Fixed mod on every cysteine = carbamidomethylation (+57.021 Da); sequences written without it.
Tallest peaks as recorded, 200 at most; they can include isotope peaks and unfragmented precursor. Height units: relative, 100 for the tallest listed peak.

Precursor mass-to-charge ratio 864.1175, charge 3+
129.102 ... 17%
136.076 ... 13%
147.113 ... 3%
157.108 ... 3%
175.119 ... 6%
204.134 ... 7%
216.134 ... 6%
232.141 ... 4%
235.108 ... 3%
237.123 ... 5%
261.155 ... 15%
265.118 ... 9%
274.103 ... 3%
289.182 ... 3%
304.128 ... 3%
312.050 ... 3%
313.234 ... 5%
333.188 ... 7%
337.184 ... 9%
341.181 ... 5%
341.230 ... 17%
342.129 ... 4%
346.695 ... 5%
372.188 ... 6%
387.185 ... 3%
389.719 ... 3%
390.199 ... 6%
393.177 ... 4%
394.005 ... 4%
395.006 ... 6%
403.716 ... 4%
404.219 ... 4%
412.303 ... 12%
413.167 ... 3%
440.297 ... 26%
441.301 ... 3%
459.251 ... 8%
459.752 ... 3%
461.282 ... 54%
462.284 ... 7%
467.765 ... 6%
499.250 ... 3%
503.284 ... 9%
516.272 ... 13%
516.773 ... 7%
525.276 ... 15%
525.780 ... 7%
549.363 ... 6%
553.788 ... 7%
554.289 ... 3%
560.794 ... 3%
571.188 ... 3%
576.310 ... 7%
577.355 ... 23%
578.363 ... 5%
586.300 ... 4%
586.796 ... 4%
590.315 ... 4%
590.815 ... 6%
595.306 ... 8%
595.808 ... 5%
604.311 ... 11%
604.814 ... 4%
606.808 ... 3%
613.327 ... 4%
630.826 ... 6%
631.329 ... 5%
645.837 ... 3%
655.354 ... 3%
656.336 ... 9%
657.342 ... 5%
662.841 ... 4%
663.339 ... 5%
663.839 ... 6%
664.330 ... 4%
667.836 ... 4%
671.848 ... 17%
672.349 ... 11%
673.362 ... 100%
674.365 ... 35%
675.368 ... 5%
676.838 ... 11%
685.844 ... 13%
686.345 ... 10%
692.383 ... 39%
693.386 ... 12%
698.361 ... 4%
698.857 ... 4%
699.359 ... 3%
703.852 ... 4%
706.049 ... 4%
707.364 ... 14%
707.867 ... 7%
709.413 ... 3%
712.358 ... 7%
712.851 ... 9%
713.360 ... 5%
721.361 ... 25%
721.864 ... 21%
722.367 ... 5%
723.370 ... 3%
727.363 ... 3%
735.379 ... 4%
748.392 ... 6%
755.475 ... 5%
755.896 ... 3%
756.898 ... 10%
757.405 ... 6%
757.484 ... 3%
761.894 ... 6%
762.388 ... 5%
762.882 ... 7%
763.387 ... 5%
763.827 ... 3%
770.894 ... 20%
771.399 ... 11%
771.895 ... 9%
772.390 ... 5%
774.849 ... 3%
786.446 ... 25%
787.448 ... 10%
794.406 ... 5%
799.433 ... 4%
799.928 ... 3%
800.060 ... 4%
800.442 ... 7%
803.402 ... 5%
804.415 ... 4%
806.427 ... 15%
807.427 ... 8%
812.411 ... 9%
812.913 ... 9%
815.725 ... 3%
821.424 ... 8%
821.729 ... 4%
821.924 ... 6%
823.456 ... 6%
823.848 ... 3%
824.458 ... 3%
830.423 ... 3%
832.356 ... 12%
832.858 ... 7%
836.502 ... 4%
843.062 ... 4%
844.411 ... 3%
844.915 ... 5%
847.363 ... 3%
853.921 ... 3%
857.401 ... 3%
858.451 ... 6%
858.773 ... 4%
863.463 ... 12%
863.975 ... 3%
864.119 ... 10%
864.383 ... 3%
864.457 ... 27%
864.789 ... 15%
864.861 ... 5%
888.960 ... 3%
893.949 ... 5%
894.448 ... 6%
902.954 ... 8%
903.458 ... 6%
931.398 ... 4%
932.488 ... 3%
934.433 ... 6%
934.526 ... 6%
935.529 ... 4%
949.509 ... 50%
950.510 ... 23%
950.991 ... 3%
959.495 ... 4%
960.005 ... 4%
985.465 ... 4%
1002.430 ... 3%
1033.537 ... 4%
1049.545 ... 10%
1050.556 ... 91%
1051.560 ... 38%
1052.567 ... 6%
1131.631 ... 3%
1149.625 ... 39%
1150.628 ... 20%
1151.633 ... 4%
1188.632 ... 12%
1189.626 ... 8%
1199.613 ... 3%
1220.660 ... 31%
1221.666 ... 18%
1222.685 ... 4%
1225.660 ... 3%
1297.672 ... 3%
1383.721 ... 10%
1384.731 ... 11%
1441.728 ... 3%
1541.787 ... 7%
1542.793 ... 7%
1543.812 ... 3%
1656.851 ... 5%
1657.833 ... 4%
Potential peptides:
1. RAIVHDNKDGTYAVTYIPDKTGR, probability 0.99
PTMs: none | Molecular formula: C113H180N34O36 | Calculated mass: 2589.3299 Da | Error: +0.3 ppm | Backbone bonds with an ion: 20 of 22 | Protein: Filamin-B (FLNB, O75369) | Observed mass: 2589.331 Da | Residues whose order the peaks leave open: R1-I3
Assigned peaks: immonium Y (136.076) | y1-H2O (157.108) | y1 (175.119) | y2 (232.141) | int. YA (235.108) | int. TY-CO (237.123) | int. TY (265.118) | int. DGT (274.103) | b5++ (289.182) | a3 (313.234) | y3 (333.188) | y6++ (337.184) | int. PDK (341.181) | b3 (341.230) | b6++ (346.695) | int. GTYA (393.177) | b7++ (403.716) | b7++ isotope (404.219) | a4 (412.303) | b4 (440.297) | b4 isotope (441.301) | b8-NH3++ (459.251) | b8-NH3++ isotope (459.752) | y4 (461.282) | y4 isotope (462.284) | b8++ (467.765) | int. PDKTG (499.250) | b9-H2O++ (516.272) | b9-H2O++ isotope (516.773) | b9++ (525.276) | b9++ isotope (525.780) | a5 (549.363) | b10++ (553.788) | b10++ isotope (554.289) | y5 (576.310) | b5 (577.355) | b5 isotope (578.363) | b11-H2O++ (595.306) | b11-H2O++ isotope (595.808) | b11++ (604.311) | b11++ isotope (604.814) | y6-H2O (655.354) | y6-NH3 (656.336) | y6-NH3 isotope (657.342) | y6 (673.362) | y6 isotope (674.365) | y6 2nd isotope (675.368) | b12-H2O++ (676.838) | b12++ (685.844) | b12++ isotope (686.345) | b6 (692.383) | b6 isotope (693.386) | b13-H2O++ (712.358) | b13-NH3++ (712.851) | b13++ (721.361) | b13++ isotope (721.864) | b13++ 2nd isotope (722.367) | b14-H2O++ (761.894) | y14-NH3++ (762.882) | y14-NH3++ isotope (763.387) | b14++ (770.894) | b14++ isotope (771.399) | b14++ 2nd isotope (771.895) | b14++ 3rd isotope (772.390) | y7 (786.446) | y7 isotope (787.448) | b7 (806.427) | b7 isotope (807.427) | b15-H2O++ (812.411) | b15-H2O++ isotope (812.913) | b15++ (821.424) | b15++ isotope (821.924) | precursor+++ (864.119) | precursor+++ isotope (864.457) | precursor+++ 2nd isotope (864.789) | b16-H2O++ (893.949) | b16-H2O++ isotope (894.448) | b16++ (902.954) | b16++ isotope (903.458) | y8-NH3 (932.488) | b8 (934.526) | b8 isotope (935.529) | y8 (949.509) | y8 isotope (950.510) | b17++ (959.495) | y9-NH3 (1033.537) | b9 (1049.545) | y9 (1050.556) | y9 isotope (1051.560) | y9 2nd isotope (1052.567) | y10 (1149.625) | y10 isotope (1150.628) | y10 2nd isotope (1151.633) | b22-H2O++ (1199.613) | y11 (1220.660) | y11 isotope (1221.666) | y12 (1383.721) | y12 isotope (1384.731) | b13 (1441.728) | y14 (1541.787) | y14 isotope (1542.793)

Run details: The sample derives from Homo sapiens. Sample conditions: clinical group: histologically normal; time: fetal; material: ovary; extract: basic reversed-phase peptide fractionation; method: basic reversed-phase fractionation, LTQ Orbitrap Elite; fraction: 06. Protease for the digest: trypsin. Method used for fragmentation: HCD.